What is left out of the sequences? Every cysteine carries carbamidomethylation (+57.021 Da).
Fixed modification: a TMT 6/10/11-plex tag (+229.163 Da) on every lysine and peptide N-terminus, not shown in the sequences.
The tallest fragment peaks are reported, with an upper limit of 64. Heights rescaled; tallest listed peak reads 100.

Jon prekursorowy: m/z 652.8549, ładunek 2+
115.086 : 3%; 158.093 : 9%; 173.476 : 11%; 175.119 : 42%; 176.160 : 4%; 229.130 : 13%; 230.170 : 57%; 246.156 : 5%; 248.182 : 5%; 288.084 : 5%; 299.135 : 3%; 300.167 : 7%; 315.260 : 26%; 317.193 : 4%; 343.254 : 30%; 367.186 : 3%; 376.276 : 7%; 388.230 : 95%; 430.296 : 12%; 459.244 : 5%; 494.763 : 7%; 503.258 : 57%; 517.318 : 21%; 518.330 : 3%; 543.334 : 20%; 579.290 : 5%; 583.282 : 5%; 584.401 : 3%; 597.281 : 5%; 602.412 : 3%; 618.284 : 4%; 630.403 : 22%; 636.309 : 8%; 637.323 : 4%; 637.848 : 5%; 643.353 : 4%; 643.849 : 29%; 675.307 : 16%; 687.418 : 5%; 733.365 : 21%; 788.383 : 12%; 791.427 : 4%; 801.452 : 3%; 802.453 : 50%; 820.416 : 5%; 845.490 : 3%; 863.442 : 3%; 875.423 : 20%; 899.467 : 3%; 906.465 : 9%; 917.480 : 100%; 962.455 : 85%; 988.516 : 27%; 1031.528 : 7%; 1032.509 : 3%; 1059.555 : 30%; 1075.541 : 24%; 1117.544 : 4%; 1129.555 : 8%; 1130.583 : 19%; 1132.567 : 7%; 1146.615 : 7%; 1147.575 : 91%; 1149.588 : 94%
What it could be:
  ISSIGDDAAAR | 99%
Mass error: +1.4 ppm
Bond coverage: 10 of 10
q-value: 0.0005
Protein match: Uncharacterized protein (CHLRE_16g677702v5, A0A2K3CUK2)
Position in protein: 526-536
Order not fixed by the main ion series: none
Fragment annotation: y1-NH3 = 158.093 | y1 = 175.119 | y2-NH3 = 229.130 | tag ion = 230.170 | y2 = 246.156 | GDD internal = 288.084 | y3-NH3 = 300.167 | a1 = 315.260 | y3 = 317.193 | b1 = 343.254 | y4 = 388.230 | y5 = 503.258 | b3 = 517.318 | a4 = 602.412 | y6 = 618.284 | b4 = 630.403 | precursor-H2O 2+ = 643.849 | y7 = 675.307 | b5 = 687.418 | y8 = 788.383 | b6 = 802.453 | y9 = 875.423 | b7-H2O = 899.467 | b7 = 917.480 | y10 = 962.455 | b8 = 988.516 | b9 = 1059.555 | b10 = 1130.583

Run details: Source species: Chlamydomonas reinhardtii. Sample conditions: material: extracellular vesicles from culture medium. Protease: trypsin. Acquisition: HCD on Orbitrap Fusion.